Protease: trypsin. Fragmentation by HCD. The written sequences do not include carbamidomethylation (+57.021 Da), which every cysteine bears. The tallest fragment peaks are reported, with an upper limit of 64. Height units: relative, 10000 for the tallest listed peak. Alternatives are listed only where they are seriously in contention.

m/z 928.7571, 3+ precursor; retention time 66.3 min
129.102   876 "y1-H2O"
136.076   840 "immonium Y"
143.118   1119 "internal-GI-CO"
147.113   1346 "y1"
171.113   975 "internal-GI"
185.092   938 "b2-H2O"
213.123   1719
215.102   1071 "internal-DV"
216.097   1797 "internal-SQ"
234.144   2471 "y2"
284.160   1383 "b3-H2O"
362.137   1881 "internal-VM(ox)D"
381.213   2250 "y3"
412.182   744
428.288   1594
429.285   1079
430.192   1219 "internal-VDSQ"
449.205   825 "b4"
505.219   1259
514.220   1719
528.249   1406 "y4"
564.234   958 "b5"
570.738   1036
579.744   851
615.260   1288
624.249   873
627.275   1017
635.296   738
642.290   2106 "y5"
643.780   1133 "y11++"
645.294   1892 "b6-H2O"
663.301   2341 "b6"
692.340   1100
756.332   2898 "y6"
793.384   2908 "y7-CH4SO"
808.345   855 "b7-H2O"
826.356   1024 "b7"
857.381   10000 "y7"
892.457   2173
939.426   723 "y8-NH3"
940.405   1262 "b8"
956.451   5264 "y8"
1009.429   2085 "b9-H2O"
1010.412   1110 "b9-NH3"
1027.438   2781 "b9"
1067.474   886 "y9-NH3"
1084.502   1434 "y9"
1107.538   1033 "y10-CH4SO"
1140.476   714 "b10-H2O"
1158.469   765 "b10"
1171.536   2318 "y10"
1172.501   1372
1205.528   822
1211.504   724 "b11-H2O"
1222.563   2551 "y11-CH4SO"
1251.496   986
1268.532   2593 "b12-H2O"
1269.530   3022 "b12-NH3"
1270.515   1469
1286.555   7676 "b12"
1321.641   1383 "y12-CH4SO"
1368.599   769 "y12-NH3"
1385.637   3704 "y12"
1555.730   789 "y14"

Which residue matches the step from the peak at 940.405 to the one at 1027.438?
That is a gap of 87.033, so it matches serine (S) (residue mass 87.032).

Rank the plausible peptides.
TTVM(ox)DVYNSMAGIVDSQVTNNM(ox)FSK
Match confidence: confident

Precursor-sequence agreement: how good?
Computed m/z 928.7557, giving +1.5 ppm error.

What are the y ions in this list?
y1, y2, y3, y4, y5, y6, y7, y8, y9, y10, y11, y12 and y14.

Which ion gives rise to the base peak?
At m/z 857.381: y7, corresponding to the last 7 residues (TNNMFSK), charge 1+.

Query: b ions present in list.
b4, b5, b6, b7, b8, b9, b10 and b12.